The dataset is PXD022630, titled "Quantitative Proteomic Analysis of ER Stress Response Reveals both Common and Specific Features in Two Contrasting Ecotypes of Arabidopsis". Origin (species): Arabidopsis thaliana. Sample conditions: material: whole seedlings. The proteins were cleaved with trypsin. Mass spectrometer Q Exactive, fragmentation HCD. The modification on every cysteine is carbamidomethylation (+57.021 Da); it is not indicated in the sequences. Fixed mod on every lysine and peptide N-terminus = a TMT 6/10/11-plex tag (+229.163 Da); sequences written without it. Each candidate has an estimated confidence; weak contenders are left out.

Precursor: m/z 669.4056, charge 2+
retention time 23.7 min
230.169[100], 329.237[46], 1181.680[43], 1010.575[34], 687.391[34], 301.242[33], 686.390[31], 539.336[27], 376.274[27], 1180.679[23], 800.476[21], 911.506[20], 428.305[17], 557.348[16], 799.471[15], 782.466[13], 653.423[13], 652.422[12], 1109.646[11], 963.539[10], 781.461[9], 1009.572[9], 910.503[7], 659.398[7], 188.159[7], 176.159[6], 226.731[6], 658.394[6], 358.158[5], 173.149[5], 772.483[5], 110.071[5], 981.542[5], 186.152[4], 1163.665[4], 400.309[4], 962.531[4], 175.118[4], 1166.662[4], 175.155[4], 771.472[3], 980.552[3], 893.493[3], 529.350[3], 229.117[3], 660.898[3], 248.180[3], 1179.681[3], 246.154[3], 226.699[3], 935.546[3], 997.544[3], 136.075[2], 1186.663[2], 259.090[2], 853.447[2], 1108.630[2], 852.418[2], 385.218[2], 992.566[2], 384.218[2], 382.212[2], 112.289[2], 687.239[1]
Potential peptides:
1. VVEEIYK [80%]
2. VVEELYK [20%]
The sequence fits with Ile and with Leu.
Observed mass: 1336.797 Da
Matched peaks for the first candidate:
mz,ion
136.075,imm Y
230.169,tag ion
301.242,a1
329.237,b1
358.158,int VEE
376.274,y1
400.309,a2
428.305,b2
529.350,a3
539.336,y2
557.348,b3
652.422,y3
658.394,a4
686.390,b4
771.472,a5
781.461,y4
799.471,b5
910.503,y5
962.531,b6
1009.572,y6